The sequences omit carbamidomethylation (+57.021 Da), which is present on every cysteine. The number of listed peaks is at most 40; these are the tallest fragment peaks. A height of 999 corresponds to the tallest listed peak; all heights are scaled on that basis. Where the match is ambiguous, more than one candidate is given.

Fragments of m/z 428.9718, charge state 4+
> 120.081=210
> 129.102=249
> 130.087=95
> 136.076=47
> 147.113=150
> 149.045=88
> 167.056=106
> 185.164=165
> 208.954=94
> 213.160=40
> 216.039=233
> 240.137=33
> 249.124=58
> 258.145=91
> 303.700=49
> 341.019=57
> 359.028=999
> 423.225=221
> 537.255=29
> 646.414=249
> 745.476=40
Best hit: KIEAYHFSNTVFEK
Conf.: possible, 60%
Peak identities: 147.113 (y1); 423.225 (y3); 129.102 (y1-18); 130.087 (y1-17); 258.145 (y2-18); 537.255 (b9-17^2); 120.081 (immonium F); 136.076 (immonium Y)

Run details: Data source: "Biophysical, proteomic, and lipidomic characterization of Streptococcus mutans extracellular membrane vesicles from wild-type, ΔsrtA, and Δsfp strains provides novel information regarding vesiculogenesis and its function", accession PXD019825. Taxon: Streptococcus mutans serotype C. Experimental condition: material: cytoplasmic membrane; medium: Terleckyj defined medium; genotype: srtA deletion. Digestion protease: trypsin. Mass spectrometer: Q Exactive HF.